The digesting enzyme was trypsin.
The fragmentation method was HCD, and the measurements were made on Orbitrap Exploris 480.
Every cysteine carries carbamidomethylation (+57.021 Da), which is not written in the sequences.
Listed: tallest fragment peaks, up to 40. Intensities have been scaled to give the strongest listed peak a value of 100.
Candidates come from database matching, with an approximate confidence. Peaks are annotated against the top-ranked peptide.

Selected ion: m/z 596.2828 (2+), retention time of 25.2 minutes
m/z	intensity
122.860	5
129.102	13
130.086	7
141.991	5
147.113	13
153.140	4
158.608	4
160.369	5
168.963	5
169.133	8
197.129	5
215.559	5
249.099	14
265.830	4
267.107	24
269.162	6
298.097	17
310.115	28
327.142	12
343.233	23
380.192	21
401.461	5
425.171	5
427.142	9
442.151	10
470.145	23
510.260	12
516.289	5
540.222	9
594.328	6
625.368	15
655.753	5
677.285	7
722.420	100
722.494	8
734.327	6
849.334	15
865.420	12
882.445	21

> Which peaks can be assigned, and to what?
129.102	y1-H2O
130.086	y1-NH3
147.113	y1
169.133	int PV-CO
197.129	int PV
298.097	int HC
310.115	b2
343.233	y3
380.192	int PPGQ
425.171	b7(2+)
442.151	a3
470.145	b3
510.260	y9(2+)
625.368	y6
722.420	y7
849.334	b7
865.420	y8-NH3
882.445	y8

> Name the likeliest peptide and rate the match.
(+43.01)-EHCPPGQPVK
Conf.: 0.85
Other candidates: none

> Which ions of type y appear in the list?
y1, y3, y6, y7, y8 and y9.

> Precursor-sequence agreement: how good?
theoretical_mz=596.2824; error=+0.7 ppm.